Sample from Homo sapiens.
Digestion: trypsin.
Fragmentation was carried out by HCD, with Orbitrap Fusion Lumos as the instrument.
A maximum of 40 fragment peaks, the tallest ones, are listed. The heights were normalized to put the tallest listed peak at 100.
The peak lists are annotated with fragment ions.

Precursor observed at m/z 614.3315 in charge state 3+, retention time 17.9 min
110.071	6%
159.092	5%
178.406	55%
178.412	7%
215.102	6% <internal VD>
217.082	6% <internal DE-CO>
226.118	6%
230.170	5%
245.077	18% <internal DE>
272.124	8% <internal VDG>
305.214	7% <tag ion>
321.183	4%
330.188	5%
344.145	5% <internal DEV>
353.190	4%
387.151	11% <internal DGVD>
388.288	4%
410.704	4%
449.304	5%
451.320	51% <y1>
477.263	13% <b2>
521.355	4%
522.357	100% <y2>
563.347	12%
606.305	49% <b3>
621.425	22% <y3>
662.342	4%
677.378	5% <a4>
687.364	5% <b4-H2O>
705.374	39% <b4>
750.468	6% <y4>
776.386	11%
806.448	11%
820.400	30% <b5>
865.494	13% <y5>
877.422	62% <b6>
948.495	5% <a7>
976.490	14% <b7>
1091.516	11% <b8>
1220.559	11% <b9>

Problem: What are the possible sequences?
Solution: (+304.21)-GDEVDGVDEVAK(+304.21)
Conf.: confident

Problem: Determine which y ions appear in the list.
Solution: y1, y2, y3, y4 and y5.

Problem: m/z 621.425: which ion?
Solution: m/z 621.425 corresponds to y3, i.e. the last 3 residues (VAK), charge 1+.

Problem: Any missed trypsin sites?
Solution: Missed sites: 0.